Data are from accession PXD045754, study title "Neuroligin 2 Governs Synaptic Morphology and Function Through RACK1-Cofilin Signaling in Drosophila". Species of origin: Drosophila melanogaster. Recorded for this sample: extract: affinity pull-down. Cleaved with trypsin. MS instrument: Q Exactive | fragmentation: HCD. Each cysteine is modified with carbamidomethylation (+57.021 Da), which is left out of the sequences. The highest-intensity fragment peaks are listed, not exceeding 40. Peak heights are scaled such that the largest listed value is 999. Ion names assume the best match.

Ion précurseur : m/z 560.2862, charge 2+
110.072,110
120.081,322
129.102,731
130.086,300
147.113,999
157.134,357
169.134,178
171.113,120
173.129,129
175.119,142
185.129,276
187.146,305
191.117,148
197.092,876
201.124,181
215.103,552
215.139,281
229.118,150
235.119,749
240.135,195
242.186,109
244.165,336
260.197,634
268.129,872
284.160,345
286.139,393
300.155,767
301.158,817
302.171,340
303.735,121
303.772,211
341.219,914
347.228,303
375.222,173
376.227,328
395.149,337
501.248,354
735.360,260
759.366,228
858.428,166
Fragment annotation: y1+ +K at 147.113, y2+ +P at 244.165, y3+ +P at 341.219, y4+ +C at 501.248, y6+ +PH at 735.360, b2+ +[Acetyl]-AT at 215.103, b3+ +A at 286.139, y1-H2O+ at 129.102, y1-NH3+ at 130.086, b2-H2O+ at 197.092, b3-H2O+ at 268.129, b6-H2O++ at 301.158, AV internal at 171.113, PH internal at 235.119, PHC internal at 395.149, H immonium at 110.072
Top hit: [Acetyl]-ATAVPHCPPK, confident, 99%
Modified residues: acetylation on the N-terminus | Precursor error: +3.2 ppm | Share of listed intensity explained: 58% | Bond coverage: 7 of 9 | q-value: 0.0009 | Precursor neutral mass: 1118.558 Da